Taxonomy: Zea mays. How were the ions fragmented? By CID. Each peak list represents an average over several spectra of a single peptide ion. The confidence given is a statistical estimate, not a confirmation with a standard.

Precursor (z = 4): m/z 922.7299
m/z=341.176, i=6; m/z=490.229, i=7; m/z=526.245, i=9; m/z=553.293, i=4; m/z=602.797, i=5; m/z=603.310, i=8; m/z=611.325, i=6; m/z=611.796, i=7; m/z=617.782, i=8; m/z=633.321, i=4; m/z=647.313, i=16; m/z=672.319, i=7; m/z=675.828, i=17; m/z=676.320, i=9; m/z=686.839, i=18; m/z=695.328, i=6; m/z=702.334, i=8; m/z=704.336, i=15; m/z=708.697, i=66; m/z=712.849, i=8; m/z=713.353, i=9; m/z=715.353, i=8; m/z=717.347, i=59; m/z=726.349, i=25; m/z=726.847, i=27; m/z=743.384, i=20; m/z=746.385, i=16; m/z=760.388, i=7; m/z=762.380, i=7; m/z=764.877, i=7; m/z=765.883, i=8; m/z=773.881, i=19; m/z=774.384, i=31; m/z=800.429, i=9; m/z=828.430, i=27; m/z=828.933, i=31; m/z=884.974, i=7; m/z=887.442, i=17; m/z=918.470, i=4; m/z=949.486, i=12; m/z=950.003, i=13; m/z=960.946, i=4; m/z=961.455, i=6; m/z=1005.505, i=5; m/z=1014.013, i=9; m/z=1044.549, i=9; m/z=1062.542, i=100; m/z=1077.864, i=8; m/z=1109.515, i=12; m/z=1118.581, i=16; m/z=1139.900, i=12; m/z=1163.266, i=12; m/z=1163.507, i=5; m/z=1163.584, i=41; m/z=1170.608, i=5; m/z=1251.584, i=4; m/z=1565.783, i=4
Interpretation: TVASVDLNHGDLAGTLPEELGLLSDLAVFHLNSNR [99%]
Mods: none; Calculated monoisotopic mass: 3686.8904 Da; Matched intensity: 78%; Cleavages seen: 17 of 34; Order not fixed by the main ion series: T1-V2, A3-D11, G21-L22, S24-D25, L26-V28, F29-H30, N32-R35
Peaks accounted for:
m/z=341.176, i=6, id=b4-H2O; m/z=490.229, i=7, id=y4; m/z=526.245, i=9, id=internal PEELG; m/z=553.293, i=4, id=?; m/z=602.797, i=5, id=b12-H2O++; m/z=603.310, i=8, id=y5; m/z=611.325, i=6, id=?; m/z=611.796, i=7, id=b12++; m/z=617.782, i=8, id=?; m/z=633.321, i=4, id=y17+++; m/z=647.313, i=16, id=b13++; m/z=672.319, i=7, id=?; m/z=675.828, i=17, id=b14++; m/z=676.320, i=9, id=b14++ isotope; m/z=686.839, i=18, id=y12++; m/z=695.328, i=6, id=?; m/z=702.334, i=8, id=?; m/z=704.336, i=15, id=?; m/z=708.697, i=66, id=y19+++; m/z=712.849, i=8, id=?; m/z=713.353, i=9, id=?; m/z=715.353, i=8, id=?; m/z=717.347, i=59, id=b15-H2O++; m/z=726.349, i=25, id=b15++; m/z=726.847, i=27, id=b15++ isotope; m/z=743.384, i=20, id=y13++; m/z=746.385, i=16, id=y20+++; m/z=760.388, i=7, id=?; m/z=762.380, i=7, id=?; m/z=764.877, i=7, id=?; m/z=765.883, i=8, id=?; m/z=773.881, i=19, id=b16-H2O++; m/z=774.384, i=31, id=b16-NH3++; m/z=800.429, i=9, id=?; m/z=828.430, i=27, id=y15++; m/z=828.933, i=31, id=y15++ isotope; m/z=884.974, i=7, id=y16++; m/z=887.442, i=17, id=y7; m/z=918.470, i=4, id=parent-NH3++++; m/z=949.486, i=12, id=y17++; m/z=950.003, i=13, id=y17++ isotope; m/z=960.946, i=4, id=?; m/z=961.455, i=6, id=?; m/z=1005.505, i=5, id=y18-NH3++; m/z=1014.013, i=9, id=y18++; m/z=1044.549, i=9, id=?; m/z=1062.542, i=100, id=y19++; m/z=1077.864, i=8, id=?; m/z=1109.515, i=12, id=b11; m/z=1118.581, i=16, id=?; m/z=1139.900, i=12, id=?; m/z=1163.266, i=12, id=y33+++; m/z=1163.507, i=5, id=?; m/z=1163.584, i=41, id=y33+++ isotope; m/z=1170.608, i=5, id=y10; m/z=1251.584, i=4, id=?; m/z=1565.783, i=4, id=?